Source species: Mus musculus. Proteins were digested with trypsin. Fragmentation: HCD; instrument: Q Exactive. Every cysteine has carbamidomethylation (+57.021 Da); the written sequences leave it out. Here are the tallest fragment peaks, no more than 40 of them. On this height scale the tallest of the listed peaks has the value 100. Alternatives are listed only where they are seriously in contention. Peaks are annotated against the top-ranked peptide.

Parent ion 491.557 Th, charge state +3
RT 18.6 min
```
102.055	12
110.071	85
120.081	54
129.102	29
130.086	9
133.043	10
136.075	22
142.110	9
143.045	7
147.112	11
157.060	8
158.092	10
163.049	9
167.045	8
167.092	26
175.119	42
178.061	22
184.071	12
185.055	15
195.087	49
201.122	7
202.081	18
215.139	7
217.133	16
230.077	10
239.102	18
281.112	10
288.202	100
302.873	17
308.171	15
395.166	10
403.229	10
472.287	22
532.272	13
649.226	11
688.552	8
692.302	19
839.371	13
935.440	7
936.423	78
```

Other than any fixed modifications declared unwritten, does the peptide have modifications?
Yes, this peptide has deamidation on N10.

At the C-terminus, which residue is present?
Arginine (R).

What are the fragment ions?
- y2+, 288.202
- H immonium, 110.071
- y7+, 936.423
- F immonium, 120.081
- int(GH), 195.087
- y1+, 175.119
- int(GH-CO), 167.092
- y5+, 692.302
- a2+, 202.081
- int(LGH), 308.171
- y4+, 532.272
- y6+, 839.371
- E immonium, 102.055
- int(PFCEN(+0.98)), 649.226
- y1-NH3+, 158.092
- y3+, 403.229
- b2+, 230.077
- C(cam) immonium, 133.043

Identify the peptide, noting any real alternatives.
NDLGHPFCEN(+0.98)LR, 0.99

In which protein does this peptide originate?
Glycogen debranching enzyme (Agl, F8VPN4), residues 950 to 961.

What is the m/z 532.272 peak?
m/z 532.272 is due to y4+, that is, the last 4 residues (ENLR), charge 1+.